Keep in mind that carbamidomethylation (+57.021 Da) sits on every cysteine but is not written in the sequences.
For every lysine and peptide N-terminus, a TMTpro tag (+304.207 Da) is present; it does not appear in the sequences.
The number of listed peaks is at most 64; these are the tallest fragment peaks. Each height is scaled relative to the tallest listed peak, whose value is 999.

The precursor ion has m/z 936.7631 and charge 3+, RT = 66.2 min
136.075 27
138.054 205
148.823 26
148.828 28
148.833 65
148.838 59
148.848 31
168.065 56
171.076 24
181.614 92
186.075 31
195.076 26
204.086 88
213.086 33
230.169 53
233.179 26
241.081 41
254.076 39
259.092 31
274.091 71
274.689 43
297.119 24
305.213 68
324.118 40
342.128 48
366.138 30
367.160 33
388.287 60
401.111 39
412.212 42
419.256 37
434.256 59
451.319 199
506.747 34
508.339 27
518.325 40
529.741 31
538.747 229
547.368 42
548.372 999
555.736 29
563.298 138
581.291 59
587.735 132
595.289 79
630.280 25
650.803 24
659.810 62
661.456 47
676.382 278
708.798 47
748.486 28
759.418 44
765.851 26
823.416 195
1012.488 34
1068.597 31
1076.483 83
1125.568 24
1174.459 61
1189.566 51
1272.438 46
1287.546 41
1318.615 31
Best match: EELM[Oxidation]S[Phospho]S[Phospho]DLEETAGSTSIPK
Confidence: almost certain
PTMs: oxidation on M4, phosphorylation on S5 and phosphorylation on S6; Formula: C99[13C]14H190N22[15N]4O49P2S; Error: -1.7 ppm; Explained intensity: 48%; Backbone bonds with an ion: 9 of 18; From protein: Nucleolar protein 56 (NOP56, O00567); Residues: 515-533; Taxon: Homo sapiens; Precursor neutral mass: 2807.267 Da; Order not shown by the fragments: S5-D7, L8-T15
Ion assignments:
ion	m/z
y(2)	548.372
b(3)	676.382
y(1)	451.319
b(4)	823.416
b(2)	563.298
tag ion	305.213
b(7)-H3PO4	1174.459
b(1)	434.256
y(3)	661.456
b(7)	1272.438
b(4)-CH4SO	759.418
y(2)(2+)	274.689
b(8)-H3PO4	1287.546
int. EE-H2O	241.081
int. EE	259.092
y(4)	748.486

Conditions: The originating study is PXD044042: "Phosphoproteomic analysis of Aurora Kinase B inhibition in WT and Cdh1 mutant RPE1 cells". The material is from Homo sapiens. Recorded for this sample: strain: RPE1; material: cells; tmt mix: wild type and Cdh1 mutant, barasertib and untreated. Proteolysis: trypsin. Measured on Orbitrap Eclipse (HCD).